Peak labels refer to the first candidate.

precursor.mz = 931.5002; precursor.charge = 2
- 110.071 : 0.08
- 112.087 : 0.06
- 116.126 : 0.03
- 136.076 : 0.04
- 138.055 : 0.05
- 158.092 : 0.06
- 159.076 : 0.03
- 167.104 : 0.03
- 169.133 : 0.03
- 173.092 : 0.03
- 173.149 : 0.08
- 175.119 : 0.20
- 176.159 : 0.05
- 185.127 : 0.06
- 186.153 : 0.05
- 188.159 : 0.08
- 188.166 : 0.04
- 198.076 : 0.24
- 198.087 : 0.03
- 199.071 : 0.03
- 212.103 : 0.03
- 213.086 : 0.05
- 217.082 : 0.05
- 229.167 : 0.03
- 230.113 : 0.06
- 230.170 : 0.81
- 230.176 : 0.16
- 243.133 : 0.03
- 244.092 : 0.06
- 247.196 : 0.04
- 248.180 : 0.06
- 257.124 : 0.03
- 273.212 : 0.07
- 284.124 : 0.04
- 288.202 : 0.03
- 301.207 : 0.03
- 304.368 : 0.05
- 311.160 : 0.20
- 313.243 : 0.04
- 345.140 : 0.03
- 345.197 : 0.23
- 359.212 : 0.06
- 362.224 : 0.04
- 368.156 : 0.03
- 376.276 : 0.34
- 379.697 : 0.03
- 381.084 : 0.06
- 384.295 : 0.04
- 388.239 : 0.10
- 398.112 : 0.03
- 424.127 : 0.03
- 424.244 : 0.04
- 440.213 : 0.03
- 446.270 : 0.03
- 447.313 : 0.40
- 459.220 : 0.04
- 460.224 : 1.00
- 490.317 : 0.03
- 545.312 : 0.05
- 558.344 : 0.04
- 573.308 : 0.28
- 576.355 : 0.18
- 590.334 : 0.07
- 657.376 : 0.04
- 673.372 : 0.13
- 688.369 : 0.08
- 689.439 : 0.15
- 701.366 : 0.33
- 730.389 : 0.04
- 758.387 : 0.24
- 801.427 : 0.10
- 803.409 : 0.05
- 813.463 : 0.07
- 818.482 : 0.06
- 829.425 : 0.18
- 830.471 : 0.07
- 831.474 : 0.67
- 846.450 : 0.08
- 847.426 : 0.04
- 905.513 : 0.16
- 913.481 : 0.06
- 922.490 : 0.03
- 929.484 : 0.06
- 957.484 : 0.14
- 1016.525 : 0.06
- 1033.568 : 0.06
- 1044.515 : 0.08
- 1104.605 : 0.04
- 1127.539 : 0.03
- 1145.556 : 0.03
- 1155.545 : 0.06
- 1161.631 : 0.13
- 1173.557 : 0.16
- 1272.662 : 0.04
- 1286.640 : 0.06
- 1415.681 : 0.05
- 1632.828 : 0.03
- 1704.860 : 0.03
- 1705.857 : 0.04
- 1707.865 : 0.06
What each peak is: 376.276 y1; 447.313 y2; 576.355 y3; 689.439 y4; 818.482 y5; 905.513 y6; 1033.568 y7; 1104.605 y8; 1161.631 y9; 345.197 b1; 460.224 b2; 573.308 b3; 701.366 b4; 758.387 b5; 829.425 b6; 957.484 b7; 1044.515 b8; 1173.557 b9; 1286.640 b10; 1415.681 b11; 558.344 y3-H2O; 1272.662 y10-NH3; 1155.545 b9-H2O; 545.312 a3; 673.372 a4; 730.389 a5; 801.427 a6; 929.484 a7; 1016.525 a8; 1145.556 a9; 922.490 prec-H2O++; 199.071 int(SE-H2O); 217.082 int(SE); 243.133 int(EI); 257.124 int(QGA); 345.140 int(QSE); 230.170 intact tag
Possible identities: {"(+229.16)-DDLQGAQSEIEAK(+229.16)": 0.99}
Modifications: a TMT 6/10/11-plex tag on the N-terminus and a TMT 6/10/11-plex tag on K13
Molecular formula: C73[13C]8H134N18[15N]2O29
Matched intensity: 58%
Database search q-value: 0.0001
Protein: Sarcolemmal membrane-associated protein (SLMAP, Q14BN4)
Organism: Homo sapiens
Neutral mass: 1860.986 Da

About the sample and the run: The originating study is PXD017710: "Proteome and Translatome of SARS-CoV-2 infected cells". Sample organism: Homo sapiens. Recorded for this sample: run type: fraction series; material: cells; fraction: 1. The digestion used trypsin. Data were collected with HCD fragmentation on Q Exactive HF.